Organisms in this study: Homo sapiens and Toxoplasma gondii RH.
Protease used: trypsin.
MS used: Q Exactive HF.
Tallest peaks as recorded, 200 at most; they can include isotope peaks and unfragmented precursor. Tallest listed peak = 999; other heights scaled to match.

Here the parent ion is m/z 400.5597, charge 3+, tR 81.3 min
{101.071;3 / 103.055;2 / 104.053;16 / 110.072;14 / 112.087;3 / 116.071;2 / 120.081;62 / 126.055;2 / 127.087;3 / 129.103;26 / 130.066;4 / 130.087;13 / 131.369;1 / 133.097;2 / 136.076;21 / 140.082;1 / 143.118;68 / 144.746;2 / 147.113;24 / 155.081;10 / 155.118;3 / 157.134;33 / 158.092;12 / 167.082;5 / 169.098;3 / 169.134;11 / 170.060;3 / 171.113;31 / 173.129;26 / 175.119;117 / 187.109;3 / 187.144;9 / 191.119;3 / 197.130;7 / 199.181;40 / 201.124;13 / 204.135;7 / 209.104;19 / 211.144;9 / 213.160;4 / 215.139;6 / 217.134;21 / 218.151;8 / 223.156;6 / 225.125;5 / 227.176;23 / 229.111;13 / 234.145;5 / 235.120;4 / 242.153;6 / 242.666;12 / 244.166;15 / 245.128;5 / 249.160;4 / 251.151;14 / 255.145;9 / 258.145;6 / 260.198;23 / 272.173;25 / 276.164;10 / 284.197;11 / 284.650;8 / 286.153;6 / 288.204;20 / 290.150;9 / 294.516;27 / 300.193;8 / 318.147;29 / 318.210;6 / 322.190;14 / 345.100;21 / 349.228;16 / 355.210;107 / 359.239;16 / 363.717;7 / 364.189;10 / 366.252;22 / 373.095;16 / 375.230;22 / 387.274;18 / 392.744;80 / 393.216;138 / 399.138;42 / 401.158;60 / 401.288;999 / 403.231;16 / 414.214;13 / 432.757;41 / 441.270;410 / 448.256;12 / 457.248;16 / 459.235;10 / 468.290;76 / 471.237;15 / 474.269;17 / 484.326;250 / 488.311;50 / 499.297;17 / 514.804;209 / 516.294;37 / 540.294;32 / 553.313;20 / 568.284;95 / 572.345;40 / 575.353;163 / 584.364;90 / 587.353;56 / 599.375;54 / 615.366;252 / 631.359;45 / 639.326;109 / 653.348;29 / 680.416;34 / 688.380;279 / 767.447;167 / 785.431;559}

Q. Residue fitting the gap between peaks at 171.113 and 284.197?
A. The interval measures 113.084 and matches leucine or isoleucine (L/I), residue mass 113.084.

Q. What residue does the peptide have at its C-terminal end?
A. Lysine, K.

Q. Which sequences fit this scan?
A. IGIMPGYIHAK
How sure: confident

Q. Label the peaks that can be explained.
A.
y1: 147.113
y2: 218.151
y3: 355.210
y4: 468.290
y5: 631.359
y6: 688.380
y7: 785.431
y7 2+: 393.216
b2: 171.113
b3: 284.197
y1-H2O: 129.103
y1-NH3: 130.087
y2-NH3: 201.124
a2: 143.118
internal-PGY: 318.147
internal-IHA: 322.190
internal-YIH: 414.214
internal-GYIH: 471.237
internal-PGYIHA: 639.326
Imm-M: 104.053
Imm-H: 110.072
Imm-Y: 136.076